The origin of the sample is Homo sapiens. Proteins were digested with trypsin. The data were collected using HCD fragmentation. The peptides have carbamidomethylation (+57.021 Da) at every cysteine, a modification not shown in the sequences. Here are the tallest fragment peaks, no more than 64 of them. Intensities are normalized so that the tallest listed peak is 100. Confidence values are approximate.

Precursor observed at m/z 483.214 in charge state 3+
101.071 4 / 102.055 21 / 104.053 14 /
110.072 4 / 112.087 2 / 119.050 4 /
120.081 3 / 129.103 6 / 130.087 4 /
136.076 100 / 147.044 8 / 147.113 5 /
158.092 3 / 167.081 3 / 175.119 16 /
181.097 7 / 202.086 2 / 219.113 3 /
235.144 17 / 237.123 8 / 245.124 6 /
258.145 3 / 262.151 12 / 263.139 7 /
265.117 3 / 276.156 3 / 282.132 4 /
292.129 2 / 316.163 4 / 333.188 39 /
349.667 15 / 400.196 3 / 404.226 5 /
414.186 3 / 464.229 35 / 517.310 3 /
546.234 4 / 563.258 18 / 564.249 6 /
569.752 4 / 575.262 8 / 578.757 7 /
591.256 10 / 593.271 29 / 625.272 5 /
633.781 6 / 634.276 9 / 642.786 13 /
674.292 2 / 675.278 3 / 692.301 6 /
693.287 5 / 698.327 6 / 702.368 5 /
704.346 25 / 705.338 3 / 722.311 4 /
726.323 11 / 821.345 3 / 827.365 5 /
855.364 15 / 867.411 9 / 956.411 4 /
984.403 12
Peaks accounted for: y1 = 175.119 | y2 = 262.151 | y3 = 333.188 | y4 = 464.229 | y5 = 593.271 | y6 = 722.311 | y9(2+) = 578.757 | y10(2+) = 642.786 | b2 = 292.129 | b4 = 563.258 | b4(2+) = 282.132 | b5 = 726.323 | b6 = 855.364 | b7 = 984.403 | y1-NH3 = 158.092 | y2-NH3 = 245.124 | y3-NH3 = 316.163 | y5-H2O = 575.262 | y9-H2O(2+) = 569.752 | y10-H2O(2+) = 633.781 | y10-NH3(2+) = 634.276 | b4-NH3 = 546.234 | a5 = 698.327 | a6 = 827.365 | a7 = 956.411 | int. QRD = 400.196 | imm. Q = 101.071 | imm. E = 102.055 | imm. M = 104.053 | imm. R-NH3 = 112.087 | imm. Y = 136.076
Proposed sequence: YQRDYEEMASR [99%]
Modified residues: none; Theoretical neutral mass: 1446.6198 Da; Bonds covered: 9 of 10; Observed mass: 1446.620 Da; Residues the ladder does not order: R3-D4